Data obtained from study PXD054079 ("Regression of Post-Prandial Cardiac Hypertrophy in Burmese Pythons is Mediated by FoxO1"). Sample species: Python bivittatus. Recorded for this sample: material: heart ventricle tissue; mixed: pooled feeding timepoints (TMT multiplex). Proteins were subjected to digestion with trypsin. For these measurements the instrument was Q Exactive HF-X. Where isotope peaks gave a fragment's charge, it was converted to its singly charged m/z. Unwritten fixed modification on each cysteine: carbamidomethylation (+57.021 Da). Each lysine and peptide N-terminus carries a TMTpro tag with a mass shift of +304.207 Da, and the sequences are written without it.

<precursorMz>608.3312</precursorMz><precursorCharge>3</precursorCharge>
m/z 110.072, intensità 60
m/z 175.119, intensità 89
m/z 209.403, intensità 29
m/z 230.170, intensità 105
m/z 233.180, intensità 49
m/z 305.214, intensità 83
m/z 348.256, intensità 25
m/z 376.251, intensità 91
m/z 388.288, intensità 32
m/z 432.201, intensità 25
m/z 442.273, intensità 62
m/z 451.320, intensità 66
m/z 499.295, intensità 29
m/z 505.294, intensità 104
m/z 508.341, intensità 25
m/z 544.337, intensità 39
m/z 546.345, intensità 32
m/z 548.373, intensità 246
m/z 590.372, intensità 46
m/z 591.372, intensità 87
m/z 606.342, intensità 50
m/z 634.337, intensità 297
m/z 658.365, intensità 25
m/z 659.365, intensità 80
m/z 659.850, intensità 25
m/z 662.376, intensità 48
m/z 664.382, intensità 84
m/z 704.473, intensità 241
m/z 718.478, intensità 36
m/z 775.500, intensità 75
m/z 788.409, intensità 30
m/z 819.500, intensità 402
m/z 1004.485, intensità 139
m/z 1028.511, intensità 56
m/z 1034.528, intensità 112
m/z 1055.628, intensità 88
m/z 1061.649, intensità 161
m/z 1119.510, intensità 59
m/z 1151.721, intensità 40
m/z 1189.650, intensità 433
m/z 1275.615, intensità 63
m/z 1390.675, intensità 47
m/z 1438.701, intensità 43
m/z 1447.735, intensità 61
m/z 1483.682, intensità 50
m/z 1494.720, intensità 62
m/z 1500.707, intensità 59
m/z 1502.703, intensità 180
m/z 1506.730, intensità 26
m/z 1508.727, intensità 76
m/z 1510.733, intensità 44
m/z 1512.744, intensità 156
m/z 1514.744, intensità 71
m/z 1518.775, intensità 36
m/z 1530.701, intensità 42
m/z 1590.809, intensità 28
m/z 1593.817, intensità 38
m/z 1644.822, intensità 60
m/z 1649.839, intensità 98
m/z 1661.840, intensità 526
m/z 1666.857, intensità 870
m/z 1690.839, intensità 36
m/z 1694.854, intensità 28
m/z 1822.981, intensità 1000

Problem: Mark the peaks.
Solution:
y1 451.320
y2 548.373
y3 704.473
y4 819.500
y8 1189.650
y9 2+ 659.850
y10 1447.735
b1 376.251
b2 505.294
b3 634.337
b5 788.409
b7 1004.485
b8 1119.510
b9 1275.615
a1 348.256
a3 606.342
prec 1822.981
tag ion 305.214

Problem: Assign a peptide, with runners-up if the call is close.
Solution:
- AEEPGTDDRPK, secure, 99%

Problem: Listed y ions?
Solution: y1, y2, y3, y4, y8, y9 and y10.